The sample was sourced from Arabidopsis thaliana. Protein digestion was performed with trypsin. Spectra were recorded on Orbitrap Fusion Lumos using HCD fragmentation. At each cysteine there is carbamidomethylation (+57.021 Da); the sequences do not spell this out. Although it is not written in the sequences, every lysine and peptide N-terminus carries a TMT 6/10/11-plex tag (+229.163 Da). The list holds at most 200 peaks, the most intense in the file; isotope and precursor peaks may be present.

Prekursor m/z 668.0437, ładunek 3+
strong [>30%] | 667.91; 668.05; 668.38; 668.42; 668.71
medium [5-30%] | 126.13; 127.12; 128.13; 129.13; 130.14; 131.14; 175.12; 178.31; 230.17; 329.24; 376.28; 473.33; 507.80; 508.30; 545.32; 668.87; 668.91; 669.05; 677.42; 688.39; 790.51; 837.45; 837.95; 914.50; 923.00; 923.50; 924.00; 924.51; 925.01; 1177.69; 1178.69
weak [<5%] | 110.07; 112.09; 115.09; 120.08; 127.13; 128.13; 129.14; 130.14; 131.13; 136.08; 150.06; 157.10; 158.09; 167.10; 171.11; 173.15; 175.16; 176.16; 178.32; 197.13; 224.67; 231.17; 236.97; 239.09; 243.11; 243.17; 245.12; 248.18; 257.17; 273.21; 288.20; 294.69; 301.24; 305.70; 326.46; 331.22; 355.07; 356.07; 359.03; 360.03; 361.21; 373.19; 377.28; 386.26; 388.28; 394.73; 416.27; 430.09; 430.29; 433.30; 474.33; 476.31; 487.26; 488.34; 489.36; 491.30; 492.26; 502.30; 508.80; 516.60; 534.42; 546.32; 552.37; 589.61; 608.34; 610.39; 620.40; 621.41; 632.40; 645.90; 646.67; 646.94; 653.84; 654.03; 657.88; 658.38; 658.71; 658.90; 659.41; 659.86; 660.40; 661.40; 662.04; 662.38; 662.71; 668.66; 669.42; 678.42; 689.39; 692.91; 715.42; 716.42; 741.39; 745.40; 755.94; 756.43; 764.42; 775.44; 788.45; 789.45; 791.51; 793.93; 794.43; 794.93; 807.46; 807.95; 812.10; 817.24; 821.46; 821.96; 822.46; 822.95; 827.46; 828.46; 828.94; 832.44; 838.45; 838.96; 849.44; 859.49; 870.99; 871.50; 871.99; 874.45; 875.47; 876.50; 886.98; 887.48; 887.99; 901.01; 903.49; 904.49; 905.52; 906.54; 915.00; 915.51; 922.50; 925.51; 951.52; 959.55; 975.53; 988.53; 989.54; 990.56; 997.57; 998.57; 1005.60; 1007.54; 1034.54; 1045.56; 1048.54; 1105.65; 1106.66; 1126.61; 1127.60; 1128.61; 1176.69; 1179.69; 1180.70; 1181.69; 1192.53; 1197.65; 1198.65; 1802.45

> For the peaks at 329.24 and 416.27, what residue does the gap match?
With a residue mass of 87.03, serine (S) matches the gap of 87.03.

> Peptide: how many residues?
It contains 16 residues.

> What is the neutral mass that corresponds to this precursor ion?
That works out to 2001.109 Da: (m/z − 1.00728) × 3.

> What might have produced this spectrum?
VSPFQAEGLRPVMVSR (confidence 99%)

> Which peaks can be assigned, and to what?
175.12: y(1)+, 492.26: y(4)+, 688.39: y(6)+, 507.80: y(9)++, 745.40: y(13)++, 793.93: y(14)++, 837.45: y(15)++, 329.24: b(1)+, 416.27: b(2)+, 660.40: b(4)+, 788.45: b(5)+, 859.49: b(6)+, 988.53: b(7)+, 1045.56: b(8)+, 657.88: b(10)++, 755.94: b(12)++, 821.46: b(13)++, 870.99: b(14)++, 914.50: b(15)++, 158.09: y(1)-NH3+, 245.12: y(2)-NH3+, 827.46: y(7)-NH3+, 997.57: y(9)-NH3+, 1126.61: y(10)-NH3+, 1197.65: y(11)-NH3+, 828.94: y(15)-NH3++, 301.24: a(1)+, 388.28: a(2)+, 632.40: a(4)+, 662.04: parent-H2O+++, 668.05: parent+++, 373.19: int(PFQ), 112.09: immonium R-NH3, 120.08: immonium F, 230.17: cleaved tag, 126.13: tag reporter, 127.12: tag reporter, 127.13: tag reporter, 128.13: tag reporter, 128.13: tag reporter, 129.13: tag reporter, 129.14: tag reporter, 130.14: tag reporter, 130.14: tag reporter, 131.13: tag reporter, 131.14: tag reporter, 231.17: cleaved tag isotope, 508.30: y(9)++ isotope, 508.80: y(9)++ 2nd isotope, 661.40: b(4)+ isotope, 662.38: parent-H2O+++ isotope, 662.71: parent-H2O+++ 2nd isotope, 668.38: parent+++ isotope, 668.71: parent+++ 2nd isotope, 669.05: parent+++ 3rd isotope, 689.39: y(6)+ isotope, 789.45: b(5)+ isotope, 794.43: y(14)++ isotope, 794.93: y(14)++ 2nd isotope, 821.96: b(13)++ isotope, 822.46: b(13)++ 2nd isotope, 837.95: y(15)++ isotope, 838.45: y(15)++ 2nd isotope, 871.50: b(14)++ isotope, 871.99: b(14)++ 2nd isotope, 915.00: b(15)++ isotope, 915.51: b(15)++ 2nd isotope, 989.54: b(7)+ isotope, 998.57: y(9)-NH3+ isotope, 1198.65: y(11)-NH3+ isotope
Further peaks fit a co-eluting peptide: TVDLGPFK (2+, m/z 667.91): 376.28: y(1)+, 430.29: b(2)+, 545.32: b(3)+, 620.40: y(3)+, 677.42: y(4)+, 715.42: b(5)+, 790.51: y(5)+, 959.55: b(7)+